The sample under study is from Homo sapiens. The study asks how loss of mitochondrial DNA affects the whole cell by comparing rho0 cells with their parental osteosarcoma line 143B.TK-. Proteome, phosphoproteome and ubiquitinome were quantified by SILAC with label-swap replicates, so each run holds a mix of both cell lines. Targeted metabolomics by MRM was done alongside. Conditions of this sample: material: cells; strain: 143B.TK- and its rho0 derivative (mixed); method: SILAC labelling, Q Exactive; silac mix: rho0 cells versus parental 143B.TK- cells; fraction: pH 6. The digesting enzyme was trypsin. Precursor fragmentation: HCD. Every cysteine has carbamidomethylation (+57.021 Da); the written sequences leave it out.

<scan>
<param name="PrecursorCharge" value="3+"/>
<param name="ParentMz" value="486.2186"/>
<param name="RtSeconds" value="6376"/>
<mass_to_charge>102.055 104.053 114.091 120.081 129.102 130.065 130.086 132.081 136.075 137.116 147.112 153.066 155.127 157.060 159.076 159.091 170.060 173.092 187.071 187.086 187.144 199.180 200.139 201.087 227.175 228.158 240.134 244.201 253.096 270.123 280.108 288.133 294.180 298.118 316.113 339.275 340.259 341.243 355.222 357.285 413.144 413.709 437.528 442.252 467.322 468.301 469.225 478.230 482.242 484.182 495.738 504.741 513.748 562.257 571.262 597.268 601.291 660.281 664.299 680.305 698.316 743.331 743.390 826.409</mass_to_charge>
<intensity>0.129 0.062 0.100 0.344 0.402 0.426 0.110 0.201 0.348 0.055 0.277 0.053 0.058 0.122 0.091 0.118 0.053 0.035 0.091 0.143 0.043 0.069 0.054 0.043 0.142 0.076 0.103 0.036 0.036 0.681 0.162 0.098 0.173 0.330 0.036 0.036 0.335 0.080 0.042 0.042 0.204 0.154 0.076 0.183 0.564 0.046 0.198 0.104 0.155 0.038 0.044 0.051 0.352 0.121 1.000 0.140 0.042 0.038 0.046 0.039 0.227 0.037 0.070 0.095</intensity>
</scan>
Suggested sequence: EWDAEKTDGMFK (confidence 99%)
Modifications: none
Share of listed intensity explained: 53%
Protein match: Coiled-coil domain-containing protein 9 (CCDC9, Q9Y3X0)
Position in protein: 292-303
Organism: Homo sapiens
Residues the ladder does not order: G9-M10
Peak assignments: y1 = 147.112 | y2 = 294.180 | y4 = 482.242 | y5 = 597.268 | y6 = 698.316 | y7 = 826.409 | y7²⁺ = 413.709 | y8²⁺ = 478.230 | y9²⁺ = 513.748 | y10²⁺ = 571.262 | y11²⁺ = 664.299 | y1-H2O = 129.102 | y1-NH3 = 130.086 | y6-H2O = 680.305 | y8-H2O²⁺ = 469.225 | y9-H2O²⁺ = 504.741 | y10-H2O²⁺ = 562.257 | b2-H2O = 298.118 | b3-H2O = 413.144 | b4-H2O = 484.182 | a1 = 102.055 | a2 = 288.133 | int DA-CO = 159.076 | int AE-CO = 173.092 | int DA = 187.071 | int AE = 201.087 | int DAE = 316.113 | immonium M = 104.053 | immonium F = 120.081 | immonium W = 159.091